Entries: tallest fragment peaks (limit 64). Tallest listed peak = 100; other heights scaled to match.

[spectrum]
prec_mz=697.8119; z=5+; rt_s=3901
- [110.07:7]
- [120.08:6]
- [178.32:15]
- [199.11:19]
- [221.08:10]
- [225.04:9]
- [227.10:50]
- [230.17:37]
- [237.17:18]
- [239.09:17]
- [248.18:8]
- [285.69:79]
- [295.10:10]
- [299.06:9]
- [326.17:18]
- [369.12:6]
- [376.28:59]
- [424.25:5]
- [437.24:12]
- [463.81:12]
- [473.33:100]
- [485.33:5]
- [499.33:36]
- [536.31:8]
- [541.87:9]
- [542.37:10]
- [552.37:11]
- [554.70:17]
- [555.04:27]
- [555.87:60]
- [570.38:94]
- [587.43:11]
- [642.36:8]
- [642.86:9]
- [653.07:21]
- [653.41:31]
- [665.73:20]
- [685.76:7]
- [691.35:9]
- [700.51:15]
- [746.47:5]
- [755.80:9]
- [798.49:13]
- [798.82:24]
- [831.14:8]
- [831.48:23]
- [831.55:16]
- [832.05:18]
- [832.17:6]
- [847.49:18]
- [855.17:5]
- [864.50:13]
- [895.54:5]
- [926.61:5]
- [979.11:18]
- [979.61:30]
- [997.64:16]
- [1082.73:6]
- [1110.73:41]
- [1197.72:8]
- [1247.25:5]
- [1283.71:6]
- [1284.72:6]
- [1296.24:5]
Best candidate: (tmt)-K(tmt)IPEAIPPK(tmt)PES(ph)PPLEVPEVPPK(tmt)
Confidence in the match: confident
Error: +1.8 ppm
Intensity explained: 72%
Backbone bonds with an ion: 12 of 22
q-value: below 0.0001
Source protein: Titin (Ttn, A2ASS6)
Protein's organism: Mus musculus
Identified fragments:
473.33 y2
570.38 y3
285.69 y3²⁺
555.87 b6²⁺
376.28 y1
227.10 internal PE
1110.73 b6
230.17 whole tag
499.33 b5²⁺
979.61 b12-H3PO4²⁺+i
555.04 b9³⁺+i
831.48 b16³⁺+i
199.11 internal PE-CO
237.17 y2²⁺
979.11 b12-H3PO4²⁺
326.17 internal EVP
832.05 b9²⁺+i
554.70 b9³⁺
997.64 b5
831.55 b9²⁺
700.51 b2
798.49 y5
463.81 b4²⁺
437.24 internal PPLE
587.43 b1
552.37 y3-H2O
536.31 internal PPLEV
831.14 b16³⁺
1082.73 a6
895.54 y6
926.61 b4

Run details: Sampled organism(s): Mus musculus. Recorded for this sample: strain: C57BL/6J; material: quadriceps muscle; extract: TiO2 phosphopeptide enrichment (acetyl-lysine flow-through); sex: female; mixed groups: young, aged, aged + Corylin, pooled reference. The digest was prepared with trypsin. The spectra were recorded on Orbitrap Fusion Lumos.